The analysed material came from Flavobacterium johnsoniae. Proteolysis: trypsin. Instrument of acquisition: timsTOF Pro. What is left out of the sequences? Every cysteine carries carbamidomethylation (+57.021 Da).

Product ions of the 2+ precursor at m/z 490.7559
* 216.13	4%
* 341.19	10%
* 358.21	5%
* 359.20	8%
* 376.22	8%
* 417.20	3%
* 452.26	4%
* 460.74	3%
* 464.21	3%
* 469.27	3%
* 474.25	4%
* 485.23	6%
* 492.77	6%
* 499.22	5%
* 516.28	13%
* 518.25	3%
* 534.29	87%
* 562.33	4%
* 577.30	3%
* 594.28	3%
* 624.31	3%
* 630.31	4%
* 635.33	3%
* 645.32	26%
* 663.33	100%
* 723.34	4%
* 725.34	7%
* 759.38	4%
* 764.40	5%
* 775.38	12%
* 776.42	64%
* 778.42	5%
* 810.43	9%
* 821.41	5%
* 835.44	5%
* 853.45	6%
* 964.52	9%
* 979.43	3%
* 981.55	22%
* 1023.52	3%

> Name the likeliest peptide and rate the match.
  GFLEGTQTK | 0.99

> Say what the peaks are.
ion	m/z
y_3	376.22
y_5	534.29
y_6	663.33
y_7	776.42
y_3-H2O	358.21
y_3-NH3	359.20
y_5-H2O	516.28
y_6-H2O	645.32
y_7-NH3	759.38

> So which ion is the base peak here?
m/z 663.33 represents y_6, namely the last 6 residues (EGTQTK), charge 1+.

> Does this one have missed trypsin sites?
It has none.

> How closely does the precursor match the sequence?
The theoretical value, m/z 490.7560, yields a relative error of -0.2 ppm.

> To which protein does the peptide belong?
Rod shape determining protein RodA (SAMN05444388_101488, A0A1M5GN81), residues 288 to 296 (not unique: other genes encoding it, 1).